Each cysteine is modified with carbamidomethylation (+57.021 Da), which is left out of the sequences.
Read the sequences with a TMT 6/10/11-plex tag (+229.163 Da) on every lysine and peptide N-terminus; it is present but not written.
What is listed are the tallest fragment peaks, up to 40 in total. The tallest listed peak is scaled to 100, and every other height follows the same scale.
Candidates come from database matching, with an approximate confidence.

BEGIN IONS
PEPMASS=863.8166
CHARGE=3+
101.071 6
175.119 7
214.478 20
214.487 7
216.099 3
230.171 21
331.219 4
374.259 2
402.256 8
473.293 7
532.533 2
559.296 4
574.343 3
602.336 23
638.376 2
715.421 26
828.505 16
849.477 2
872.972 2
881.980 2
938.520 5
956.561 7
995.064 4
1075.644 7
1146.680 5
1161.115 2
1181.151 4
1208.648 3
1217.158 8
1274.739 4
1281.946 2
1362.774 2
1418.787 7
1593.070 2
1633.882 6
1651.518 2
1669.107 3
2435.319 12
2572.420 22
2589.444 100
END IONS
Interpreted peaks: 2589.444 p; 715.421 b(5); 602.336 b(4); 230.171 intact tag; 828.505 b(6); 402.256 b(2); 175.119 y(1); 956.561 b(7); 1418.787 y(12); 473.293 b(3); 1075.644 y(8); 1633.882 y(14); 101.071 imm. Q; 1146.680 y(9); 331.219 b(1); 1274.739 y(10); 574.343 a(4); 374.259 a(2)
Proposed peptide: TAAELLQSQGSQAGGSQTLKR
ID confidence: 99%
Lower-ranked matches: none
Modifications: only the fixed ones
Chemical formula: C103[13C]8H191N31[15N]2O37
Calculated mass: 2588.4288 Da
Error: -0.3 ppm
Backbone bonds with an ion: 12 of 20
Taxon: Homo sapiens
Measured neutral mass: 2588.428 Da
Residues the ladder does not order: S8-Q9, G10-S11, G14-K20

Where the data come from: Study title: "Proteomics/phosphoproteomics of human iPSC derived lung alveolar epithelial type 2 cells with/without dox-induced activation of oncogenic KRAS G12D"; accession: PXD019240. The sample under study is from Homo sapiens. Sample details: strain: iPSC line with NKX2-1 GFP and SFTPC tdTomato reporters; material: iPSC-derived alveolar epithelial type 2 cells; genotype: doxycycline-inducible KRAS G12D in AAVS1; extract: whole proteome; tmt mix: doxycycline vs vehicle. Protein digestion was performed with trypsin. Mass spectrometer: Q Exactive HF-X. Charge deconvolution was applied to those fragments whose charge was readable.